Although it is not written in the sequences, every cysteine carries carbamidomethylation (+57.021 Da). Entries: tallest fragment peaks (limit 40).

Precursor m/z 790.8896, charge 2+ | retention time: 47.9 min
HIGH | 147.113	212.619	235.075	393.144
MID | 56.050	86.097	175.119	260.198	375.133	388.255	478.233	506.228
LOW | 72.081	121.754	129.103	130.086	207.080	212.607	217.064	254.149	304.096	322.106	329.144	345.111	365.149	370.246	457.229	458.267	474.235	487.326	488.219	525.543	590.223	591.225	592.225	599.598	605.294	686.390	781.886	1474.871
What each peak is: 147.11 y1+; 260.20 y2+; 388.26 y3+; 487.33 y4+; 235.08 b2+; 322.11 b3+; 393.14 b4+; 506.23 b5+; 605.29 b6+; 129.10 y1-H2O+; 130.09 y1-NH3+; 370.25 y3-H2O+; 217.06 b2-H2O+; 304.10 b3-H2O+; 329.14 b4-CH4SO+; 375.13 b4-H2O+; 488.22 b5-H2O+; 207.08 a2+; 365.15 a4+; 478.23 a5+; 781.89 prec-H2O++; 72.08 immonium V; 86.10 immonium L/I
Peptide: M(+15.99)SSAIVNNNM(+15.99)VQIK
Assignment confidence: high
Molecular formula: C64H113N19O23S2
Theoretical neutral mass: 1579.7698 Da
Explained intensity: 61%
Bonds covered: 9 of 13
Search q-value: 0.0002
Protein's organism: Cryptococcus neoformans
Order not shown by the fragments: M1-S2, N7-M10

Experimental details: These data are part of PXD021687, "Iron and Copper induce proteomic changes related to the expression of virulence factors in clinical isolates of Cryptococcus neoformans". Sample: Cryptococcus neoformans VNI. Experimental condition: strain: clinical isolate 2807 (VNI); material: cytoplasmic protein extract of yeast cells; medium: minimal medium. Proteins were proteolysed with trypsin. The data come from Q Exactive HF.